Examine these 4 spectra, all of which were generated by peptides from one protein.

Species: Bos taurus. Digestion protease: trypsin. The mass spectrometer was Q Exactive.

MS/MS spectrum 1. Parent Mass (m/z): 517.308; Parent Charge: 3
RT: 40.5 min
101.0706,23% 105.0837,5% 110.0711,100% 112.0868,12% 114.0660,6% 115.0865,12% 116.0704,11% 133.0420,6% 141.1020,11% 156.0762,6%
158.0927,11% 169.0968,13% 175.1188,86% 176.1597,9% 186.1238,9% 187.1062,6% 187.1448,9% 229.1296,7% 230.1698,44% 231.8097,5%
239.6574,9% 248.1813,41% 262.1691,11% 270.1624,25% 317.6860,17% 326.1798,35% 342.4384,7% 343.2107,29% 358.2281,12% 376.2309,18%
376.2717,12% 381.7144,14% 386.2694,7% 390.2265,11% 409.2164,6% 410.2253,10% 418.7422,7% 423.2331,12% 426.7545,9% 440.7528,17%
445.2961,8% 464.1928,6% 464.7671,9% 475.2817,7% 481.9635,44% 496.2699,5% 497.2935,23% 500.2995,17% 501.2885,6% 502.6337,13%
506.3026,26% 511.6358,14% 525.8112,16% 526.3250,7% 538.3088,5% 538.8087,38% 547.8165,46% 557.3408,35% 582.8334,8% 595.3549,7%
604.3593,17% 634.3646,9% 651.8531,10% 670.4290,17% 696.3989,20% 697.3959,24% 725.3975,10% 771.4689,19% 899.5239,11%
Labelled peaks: y1 175.1188, y3 343.2107, y5 557.3408, y6 670.4290, y7 771.4689, y8 899.5239, y10++ 582.8334, b1 386.2694, b2++ 262.1691, b4++ 390.2265, b5++ 440.7528, b6++ 497.2935, b7++ 547.8165, b8++ 604.3593, y1-NH3 158.0927, y2-NH3 229.1296, y3-NH3 326.1798, b2-NH3 506.3026, b3-NH3 634.3646, b3-NH3++ 317.6860, b4-NH3++ 381.7144, b7-H2O++ 538.8087, b8-H2O++ 595.3549, precursor-NH3+++ 511.6358, internal-PA-CO 141.1020, internal-PA 169.0968, Imm-Q 101.0706, Imm-H 110.0711, Imm-R-NH3 112.0868, tag ion 230.1698
Matches:
* [+229.1629]-RHQQTITIPAR [near certain]

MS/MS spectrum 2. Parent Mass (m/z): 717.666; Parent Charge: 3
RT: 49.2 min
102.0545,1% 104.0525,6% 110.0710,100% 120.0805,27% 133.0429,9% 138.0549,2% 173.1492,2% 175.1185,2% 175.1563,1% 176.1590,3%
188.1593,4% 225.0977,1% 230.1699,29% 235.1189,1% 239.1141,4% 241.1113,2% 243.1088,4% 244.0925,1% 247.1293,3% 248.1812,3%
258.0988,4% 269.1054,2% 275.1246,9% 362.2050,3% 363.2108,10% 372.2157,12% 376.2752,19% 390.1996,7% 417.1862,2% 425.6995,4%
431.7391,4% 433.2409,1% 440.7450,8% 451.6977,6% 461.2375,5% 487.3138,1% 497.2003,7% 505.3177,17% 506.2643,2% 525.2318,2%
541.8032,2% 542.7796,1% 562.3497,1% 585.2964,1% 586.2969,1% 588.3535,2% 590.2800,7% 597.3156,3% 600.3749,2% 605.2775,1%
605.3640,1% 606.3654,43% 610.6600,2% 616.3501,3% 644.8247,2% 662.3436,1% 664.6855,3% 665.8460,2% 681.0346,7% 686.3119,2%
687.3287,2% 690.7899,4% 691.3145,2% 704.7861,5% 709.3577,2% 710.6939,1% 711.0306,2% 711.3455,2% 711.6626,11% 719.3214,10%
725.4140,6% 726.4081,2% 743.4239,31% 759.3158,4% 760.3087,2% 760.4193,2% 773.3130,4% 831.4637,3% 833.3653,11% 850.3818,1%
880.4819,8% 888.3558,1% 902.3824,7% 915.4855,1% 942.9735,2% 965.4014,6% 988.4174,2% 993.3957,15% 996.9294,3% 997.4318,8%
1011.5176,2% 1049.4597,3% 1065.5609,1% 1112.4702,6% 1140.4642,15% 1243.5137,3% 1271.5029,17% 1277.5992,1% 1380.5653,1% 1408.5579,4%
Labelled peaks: y1 376.2752, y2 505.3177, y3 606.3654, y4 743.4239, y4++ 372.2157, y5 880.4819, y5++ 440.7450, y6 1011.5176, y6++ 506.2643, b1 390.1996, b2 461.2375, b3 590.2800, b4 719.3214, b5 833.3653, b6 993.3957, b7 1140.4642, b8 1271.5029, b9 1408.5579, b9++ 704.7861, b10++ 773.3130, b12++ 888.3558, y3-H2O 588.3535, y4-H2O 725.4140, y4-H2O++ 363.2108, y5-H2O++ 431.7391, a1 362.2050, a2 433.2409, a6 965.4014, a7 1112.4702, a8 1243.5137, a9 1380.5653, precursor-H2O+++ 711.6626, internal-HT 239.1141, internal-MH-CO 241.1113, internal-EN 244.0925, internal-HH-CO 247.1293, internal-MH 269.1054, internal-HH 275.1246, Imm-E 102.0545, Imm-M 104.0525, Imm-H 110.0710, Imm-F 120.0805, Imm-C(cam) 133.0429, tag ion 230.1699
Matches:
* [+229.1629]-C[+57.0215]AEENC[+57.0215]FMHHTEK[+229.1629] [near certain]

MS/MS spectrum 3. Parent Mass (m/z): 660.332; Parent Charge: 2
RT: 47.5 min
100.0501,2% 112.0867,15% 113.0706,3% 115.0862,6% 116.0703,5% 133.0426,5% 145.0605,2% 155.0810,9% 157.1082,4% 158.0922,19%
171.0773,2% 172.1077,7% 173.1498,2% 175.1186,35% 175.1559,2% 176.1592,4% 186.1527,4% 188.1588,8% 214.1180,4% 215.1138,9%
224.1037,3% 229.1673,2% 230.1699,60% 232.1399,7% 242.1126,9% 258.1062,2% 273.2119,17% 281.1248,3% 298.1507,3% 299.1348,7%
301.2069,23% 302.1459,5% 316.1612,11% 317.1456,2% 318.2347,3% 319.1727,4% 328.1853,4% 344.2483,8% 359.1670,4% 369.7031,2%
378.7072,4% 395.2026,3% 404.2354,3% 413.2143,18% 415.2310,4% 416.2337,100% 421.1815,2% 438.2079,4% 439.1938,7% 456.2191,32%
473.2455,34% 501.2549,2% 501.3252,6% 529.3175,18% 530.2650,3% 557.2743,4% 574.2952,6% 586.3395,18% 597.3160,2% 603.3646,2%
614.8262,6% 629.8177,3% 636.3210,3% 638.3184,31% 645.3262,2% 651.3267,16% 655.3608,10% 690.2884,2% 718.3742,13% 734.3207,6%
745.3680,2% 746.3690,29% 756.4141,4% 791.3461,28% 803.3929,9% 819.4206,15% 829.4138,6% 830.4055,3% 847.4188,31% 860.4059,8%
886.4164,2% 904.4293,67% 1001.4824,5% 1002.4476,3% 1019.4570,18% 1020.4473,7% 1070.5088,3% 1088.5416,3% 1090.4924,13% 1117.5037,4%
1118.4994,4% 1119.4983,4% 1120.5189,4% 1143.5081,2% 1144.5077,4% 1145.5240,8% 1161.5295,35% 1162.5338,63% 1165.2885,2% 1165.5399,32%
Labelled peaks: y1 175.1186, y2 232.1399, y3 319.1727, y5 473.2455, y6 574.2952, y7 734.3207, y8 791.3461, y9 904.4293, y10 1019.4570, b1 301.2069, b2 416.2337, b3 529.3175, b4 586.3395, b5 746.3690, b6 847.4188, b8 1001.4824, y1-H2O 157.1082, y1-NH3 158.0922, y2-NH3 215.1138, y3-NH3 302.1459, y4-NH3 359.1670, y5-NH3 456.2191, y9-H2O 886.4164, b6-H2O 829.4138, b9-H2O 1070.5088, a1 273.2119, a3 501.3252, a5 718.3742, a6 819.4206, precursor-H2O++ 651.3267, internal-GS 145.0605, internal-PG 155.0810, internal-PGS-H2O 224.1037, internal-PGS 242.1126, internal-PGSG 299.1348, Imm-R-NH3 112.0867, Imm-C(cam) 133.0426, tag ion 230.1699
Matches:
* [+229.1629]-ADIGC[+57.0215]TPGSGR [near certain]

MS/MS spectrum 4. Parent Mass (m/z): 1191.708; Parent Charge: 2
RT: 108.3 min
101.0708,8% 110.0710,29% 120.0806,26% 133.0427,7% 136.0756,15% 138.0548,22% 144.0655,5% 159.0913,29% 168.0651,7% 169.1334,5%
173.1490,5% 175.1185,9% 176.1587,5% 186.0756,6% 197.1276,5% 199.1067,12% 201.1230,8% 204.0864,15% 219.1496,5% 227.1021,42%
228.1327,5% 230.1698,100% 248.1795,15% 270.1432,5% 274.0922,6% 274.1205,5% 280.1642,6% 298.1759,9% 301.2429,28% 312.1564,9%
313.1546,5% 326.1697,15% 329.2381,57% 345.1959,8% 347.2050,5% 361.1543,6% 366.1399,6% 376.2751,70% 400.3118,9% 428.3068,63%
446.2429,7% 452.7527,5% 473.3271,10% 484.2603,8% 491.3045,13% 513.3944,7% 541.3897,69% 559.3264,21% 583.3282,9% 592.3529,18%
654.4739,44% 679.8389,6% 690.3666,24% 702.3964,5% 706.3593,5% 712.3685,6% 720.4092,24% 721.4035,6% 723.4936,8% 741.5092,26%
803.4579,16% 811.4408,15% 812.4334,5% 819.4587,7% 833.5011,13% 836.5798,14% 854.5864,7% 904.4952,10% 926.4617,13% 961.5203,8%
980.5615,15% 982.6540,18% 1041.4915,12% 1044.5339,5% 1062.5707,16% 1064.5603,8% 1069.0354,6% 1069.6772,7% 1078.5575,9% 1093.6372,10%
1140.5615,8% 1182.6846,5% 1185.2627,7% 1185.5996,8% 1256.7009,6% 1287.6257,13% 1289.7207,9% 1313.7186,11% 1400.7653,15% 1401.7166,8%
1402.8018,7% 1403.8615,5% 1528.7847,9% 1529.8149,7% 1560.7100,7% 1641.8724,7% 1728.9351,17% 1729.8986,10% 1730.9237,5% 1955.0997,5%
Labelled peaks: y1 376.2751, y2 491.3045, y3 592.3529, y4 720.4092, y5 833.5011, y6 980.5615, y7 1093.6372, y8 1256.7009, y9 1313.7186, y10 1400.7653, y12 1641.8724, y13 1728.9351, y15 1955.0997, b1 329.2381, b2 428.3068, b3 541.3897, b4 654.4739, b5 741.5092, b6 854.5864, b7 982.6540, b8 1069.6772, y4-H2O 702.3964, b5-H2O 723.4936, b6-H2O 836.5798, a1 301.2429, a2 400.3118, a3 513.3944, precursor-H2O++ 1182.6846, internal-IS 201.1230, Imm-Q 101.0708, Imm-F 120.0806, Imm-Y 136.0756, tag ion 230.1698
Matches:
* [+229.1629]-VVLISLQSGYLFIQTDK[+229.1629] [near certain]

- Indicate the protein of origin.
  Complement C3 (C3, Q2UVX4).